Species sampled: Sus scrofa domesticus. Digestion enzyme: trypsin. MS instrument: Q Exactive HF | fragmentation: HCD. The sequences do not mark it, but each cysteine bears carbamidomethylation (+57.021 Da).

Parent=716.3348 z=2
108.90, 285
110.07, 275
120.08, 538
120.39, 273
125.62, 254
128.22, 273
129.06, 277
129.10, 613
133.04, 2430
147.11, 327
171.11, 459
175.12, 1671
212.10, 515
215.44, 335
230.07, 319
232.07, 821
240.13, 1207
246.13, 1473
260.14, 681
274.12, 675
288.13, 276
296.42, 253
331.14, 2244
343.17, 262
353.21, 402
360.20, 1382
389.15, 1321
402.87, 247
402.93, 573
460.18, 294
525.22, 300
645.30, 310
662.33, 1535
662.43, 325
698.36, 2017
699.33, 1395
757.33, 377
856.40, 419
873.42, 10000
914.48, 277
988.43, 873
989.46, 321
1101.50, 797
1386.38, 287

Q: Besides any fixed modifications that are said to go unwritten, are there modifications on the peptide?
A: No, none to report.

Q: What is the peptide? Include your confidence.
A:
1) VACIDPNPNFER (99%)

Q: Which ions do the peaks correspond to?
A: {"120.08": "imm(F)", "133.04": "imm(C(cam))", "171.11": "b2", "175.12": "y1", "212.10": "internal-PN", "232.07": "internal-AC", "246.13": "internal-CI-CO", "274.12": "internal-CI", "331.14": "b3", "389.15": "internal-CID", "460.18": "internal-ACID", "645.30": "y5-NH3", "662.33": "y5", "856.40": "y7-NH3", "873.42": "y7"}